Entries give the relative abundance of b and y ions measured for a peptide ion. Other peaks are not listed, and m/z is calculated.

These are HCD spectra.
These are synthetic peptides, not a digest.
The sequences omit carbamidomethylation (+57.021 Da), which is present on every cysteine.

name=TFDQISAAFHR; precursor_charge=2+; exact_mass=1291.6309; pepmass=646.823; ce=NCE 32
m/z (Th) | abundance | Ion
175.119 | 12 | y1
249.123 | 26 | b2
301.164 | 1 | y5^2
312.178 | 7 | y2
344.680 | 1 | y6^2
364.150 | 16 | b3
401.222 | 1 | y7^2
459.246 | 10 | y3
465.251 | 1 | y8^2
492.209 | 15 | b4
522.765 | 5 | y9^2
530.283 | 14 | y4
596.299 | 2 | y10^2
601.320 | 19 | y5
605.293 | 3 | b5
688.353 | 100 | y6
692.325 | 1 | b6
801.437 | 38 | y7
834.399 | 1 | b8
929.495 | 17 | y8
981.468 | 1 | b9
1044.522 | 39 | y9
1118.526 | 1 | b10
1191.591 | 1 | y10

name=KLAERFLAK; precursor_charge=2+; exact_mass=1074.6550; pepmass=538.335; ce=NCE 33
m/z (Th) | abundance | Ion
147.113 | 20 | y1
218.150 | 14 | y2
242.186 | 6 | b2
331.234 | 2 | y3
373.221 | 1 | b6^2
417.745 | 2 | y7^2
429.763 | 5 | b7^2
442.266 | 1 | b4
465.282 | 7 | b8^2
474.287 | 19 | y8^2
478.302 | 2 | y4
598.367 | 3 | b5
634.404 | 8 | y5
745.436 | 5 | b6
763.446 | 10 | y6
834.483 | 100 | y7
858.520 | 13 | b7
929.557 | 25 | b8
947.567 | 81 | y8

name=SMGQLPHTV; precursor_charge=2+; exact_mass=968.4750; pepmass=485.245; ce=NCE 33
m/z (Th) | abundance | Ion
110.071 | 5 | immonium H
118.086 | 1 | y1
219.080 | 33 | b2
219.134 | 5 | y2
276.101 | 6 | b3
356.193 | 28 | y3
404.160 | 5 | b4
441.729 | 1 | y8^2
453.246 | 100 | y4
517.244 | 2 | b5
566.330 | 19 | y5
694.388 | 2 | y6
751.410 | 65 | y7
882.450 | 2 | y8

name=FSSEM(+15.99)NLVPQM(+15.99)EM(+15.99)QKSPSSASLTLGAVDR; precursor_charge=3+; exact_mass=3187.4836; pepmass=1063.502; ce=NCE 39
m/z (Th) | abundance | Ion
175.119 | 63 | y1
235.108 | 6 | b2
290.146 | 9 | y2
389.214 | 8 | y3
460.251 | 6 | y4
517.273 | 19 | y5
598.218 | 8 | b5
630.357 | 17 | y6
731.405 | 21 | y7
825.345 | 8 | b7
844.489 | 11 | y8
931.521 | 22 | y9
1002.558 | 16 | y10
1089.590 | 10 | y11
1176.622 | 12 | y12
1273.675 | 100 | y13
1360.707 | 63 | y14
1488.802 | 25 | y15
1616.860 | 7 | y16

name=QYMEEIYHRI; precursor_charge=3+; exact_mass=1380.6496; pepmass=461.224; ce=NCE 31
m/z (Th) | abundance | Ion
132.102 | 13 | y1
213.135 | 11 | y3^2
288.203 | 19 | y2
292.129 | 3 | b2
294.666 | 15 | y4^2
351.208 | 7 | y5^2
415.730 | 6 | y6^2
425.262 | 65 | y3
480.251 | 13 | y7^2
545.771 | 12 | y8^2
588.325 | 100 | y4
701.409 | 29 | y5
830.452 | 28 | y6
959.495 | 14 | y7
1090.535 | 3 | y8

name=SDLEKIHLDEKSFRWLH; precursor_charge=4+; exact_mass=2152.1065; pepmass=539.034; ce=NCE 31
m/z (Th) | abundance | Ion
156.077 | 100 | y1
203.066 | 55 | b2
269.161 | 4 | y2
316.150 | 9 | b3
368.198 | 1 | y8^3
379.708 | 1 | y5^2
406.540 | 1 | y9^3
412.219 | 11 | b7^2
423.224 | 4 | y6^2
444.235 | 9 | y10^3
445.193 | 4 | b4
455.240 | 2 | y3
468.761 | 3 | b8^2
487.272 | 13 | y7^2
489.921 | 17 | y11^3
526.275 | 7 | b9^2
527.616 | 8 | y12^3
551.793 | 26 | y8^2
566.965 | 2 | b14^3
570.314 | 31 | y13^3
573.288 | 1 | b5
590.796 | 2 | b10^2
609.307 | 22 | y9^2
611.341 | 2 | y4
613.328 | 39 | y14^3
628.992 | 2 | b15^3
651.023 | 69 | y15^3
654.843 | 1 | b11^2
665.849 | 24 | y10^2
666.686 | 9 | b16^3
686.372 | 3 | b6
689.365 | 23 | y16^3
734.378 | 22 | y11^2
758.410 | 2 | y5
790.920 | 13 | y12^2
823.431 | 4 | b7
845.442 | 8 | y6
854.968 | 7 | y13^2
919.489 | 4 | y14^2
942.984 | 1 | b15^2
973.537 | 1 | y7
1051.542 | 1 | b9
1102.579 | 1 | y8
1217.606 | 2 | y9
1330.690 | 1 | y10

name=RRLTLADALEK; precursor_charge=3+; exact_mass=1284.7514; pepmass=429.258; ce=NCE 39
m/z (Th) | abundance | Ion
147.113 | 7 | y1
157.108 | 1 | b2^2
213.650 | 1 | b3^2
264.174 | 1 | b4^2
276.155 | 2 | y2
313.210 | 1 | b2
320.716 | 1 | b5^2
356.235 | 3 | b6^2
389.239 | 1 | y3
413.748 | 100 | b7^2
449.267 | 16 | b8^2
460.277 | 1 | y4
505.809 | 3 | b9^2
527.341 | 1 | b4
570.330 | 1 | b10^2
575.304 | 1 | y5
640.425 | 1 | b5
646.341 | 1 | y6
711.462 | 1 | b6
759.425 | 1 | y7
826.489 | 2 | b7
897.526 | 2 | b8
1010.611 | 1 | b9

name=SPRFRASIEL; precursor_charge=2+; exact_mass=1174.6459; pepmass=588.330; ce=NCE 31
m/z (Th) | abundance | Ion
132.102 | 15 | y1
185.092 | 2 | b2
261.145 | 6 | y2
322.685 | 9 | b5^2
341.193 | 5 | b3
401.720 | 8 | b7^2
458.262 | 6 | b8^2
488.262 | 3 | b4
496.288 | 5 | y8^2
522.783 | 60 | b9^2
532.298 | 100 | y5
544.814 | 8 | y9^2
688.399 | 5 | y6
835.467 | 16 | y7

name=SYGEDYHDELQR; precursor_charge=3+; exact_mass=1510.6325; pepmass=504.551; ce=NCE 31
m/z (Th) | abundance | Ion
175.119 | 13 | y1
251.103 | 10 | b2
303.178 | 3 | y2
308.124 | 1 | b3
399.199 | 26 | y6^2
416.262 | 6 | y3
437.167 | 2 | b4
480.730 | 19 | y7^2
538.244 | 16 | y8^2
545.304 | 10 | y4
602.765 | 6 | y9^2
631.276 | 100 | y10^2
660.331 | 31 | y5
712.807 | 8 | y11^2
797.390 | 24 | y6
960.453 | 5 | y7
1075.480 | 4 | y8

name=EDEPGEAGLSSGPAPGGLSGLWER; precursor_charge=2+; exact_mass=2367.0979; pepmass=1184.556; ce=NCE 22
m/z (Th) | abundance | Ion
175.119 | 10 | y1
304.162 | 8 | y2
490.241 | 12 | y3
603.325 | 3 | y4
657.236 | 13 | b6
660.346 | 9 | y5
728.273 | 18 | b7
747.378 | 12 | y6
785.295 | 5 | b8
856.442 | 5 | y18^2
860.462 | 4 | y7
898.379 | 26 | b9
917.484 | 6 | y8
974.505 | 3 | y9
985.411 | 12 | b10
998.000 | 100 | y21^2
1071.558 | 82 | y10
1129.464 | 9 | b12
1239.648 | 21 | y12
1296.670 | 28 | y13
1297.554 | 33 | b14
1383.702 | 19 | y14
1470.734 | 26 | y15
1583.818 | 4 | y16
1621.734 | 4 | b18
1640.839 | 17 | y17
1711.876 | 9 | y18

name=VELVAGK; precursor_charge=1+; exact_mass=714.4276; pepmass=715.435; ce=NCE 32
m/z (Th) | abundance | Ion
147.113 | 5 | y1
229.118 | 15 | b2
342.202 | 100 | b3
374.240 | 29 | y4
487.324 | 54 | y5
569.329 | 7 | b6

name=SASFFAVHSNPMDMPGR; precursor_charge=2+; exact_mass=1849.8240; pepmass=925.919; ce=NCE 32
m/z (Th) | abundance | Ion
159.076 | 6 | b2
175.119 | 5 | y1
232.140 | 3 | y2
246.108 | 13 | b3
329.193 | 23 | y3
393.177 | 4 | b4
460.234 | 80 | y4
540.245 | 7 | b5
571.247 | 20 | y10^2
575.261 | 15 | y5
611.282 | 11 | b6
620.782 | 5 | y11^2
656.300 | 7 | y12^2
706.301 | 2 | y6
710.351 | 5 | b7
729.834 | 12 | y13^2
803.354 | 49 | y7
803.369 | 49 | y14^2
846.885 | 9 | y15^2
847.410 | 13 | b8
917.397 | 28 | y8
934.442 | 9 | b9
1004.429 | 68 | y9
1048.485 | 9 | b10
1141.488 | 100 | y10
1240.556 | 38 | y11
1276.578 | 2 | b12
1311.593 | 33 | y12
1391.605 | 13 | b13
1458.662 | 13 | y13
1522.645 | 5 | b14
1605.730 | 4 | y14